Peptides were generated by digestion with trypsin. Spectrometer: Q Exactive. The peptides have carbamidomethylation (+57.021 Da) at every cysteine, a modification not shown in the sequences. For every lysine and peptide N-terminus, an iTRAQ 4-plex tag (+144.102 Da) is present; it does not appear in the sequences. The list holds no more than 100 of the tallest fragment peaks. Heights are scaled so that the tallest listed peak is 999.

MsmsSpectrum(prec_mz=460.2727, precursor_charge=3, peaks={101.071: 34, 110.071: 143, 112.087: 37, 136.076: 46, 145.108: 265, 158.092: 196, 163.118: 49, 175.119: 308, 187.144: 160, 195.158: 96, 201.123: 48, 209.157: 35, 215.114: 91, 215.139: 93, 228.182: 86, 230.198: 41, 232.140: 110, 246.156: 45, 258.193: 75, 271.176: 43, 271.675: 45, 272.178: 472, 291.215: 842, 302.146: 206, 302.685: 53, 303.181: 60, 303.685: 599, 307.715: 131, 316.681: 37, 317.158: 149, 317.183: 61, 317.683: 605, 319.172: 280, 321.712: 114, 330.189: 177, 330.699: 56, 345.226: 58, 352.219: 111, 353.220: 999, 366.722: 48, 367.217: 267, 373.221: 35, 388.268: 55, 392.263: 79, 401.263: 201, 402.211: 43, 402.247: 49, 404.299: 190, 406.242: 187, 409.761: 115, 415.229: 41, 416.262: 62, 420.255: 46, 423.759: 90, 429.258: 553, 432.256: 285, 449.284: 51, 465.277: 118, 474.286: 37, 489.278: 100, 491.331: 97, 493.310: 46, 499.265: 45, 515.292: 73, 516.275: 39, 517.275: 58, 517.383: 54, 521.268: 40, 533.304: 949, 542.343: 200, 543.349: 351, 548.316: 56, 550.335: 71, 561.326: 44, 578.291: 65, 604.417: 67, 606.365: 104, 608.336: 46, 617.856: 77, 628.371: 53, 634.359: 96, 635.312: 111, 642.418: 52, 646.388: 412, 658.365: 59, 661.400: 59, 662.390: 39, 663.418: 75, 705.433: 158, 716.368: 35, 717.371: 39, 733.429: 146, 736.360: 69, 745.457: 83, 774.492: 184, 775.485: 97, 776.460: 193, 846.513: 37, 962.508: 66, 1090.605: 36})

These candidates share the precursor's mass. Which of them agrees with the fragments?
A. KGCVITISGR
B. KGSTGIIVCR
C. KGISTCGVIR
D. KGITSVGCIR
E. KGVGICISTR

KGCVITISGR, option A. A count of matched b and y ions gives 16 for A, 4 for B, 4 for C, 4 for D and 3 for E.

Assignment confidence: very strong, 99%
Peak labels: 175.119 (y1), 232.140 (y2), 319.172 (y3), 432.256 (y4), 533.304 (y5), 646.388 (y6), 745.457 (y7), 962.508 (y9), 209.157 (b1^2+), 634.359 (b3), 317.683 (b3^2+), 733.429 (b4), 367.217 (b4^2+), 846.513 (b5), 423.759 (b5^2+), 474.286 (b6^2+), 158.092 (y1-NH3), 215.114 (y2-NH3), 302.146 (y3-NH3), 415.229 (y4-NH3), 515.292 (y5-H2O), 516.275 (y5-NH3), 465.277 (b6-H2O^2+), 606.365 (a3), 705.433 (a4), 112.087 (imm R-NH3), 145.108 (whole tag)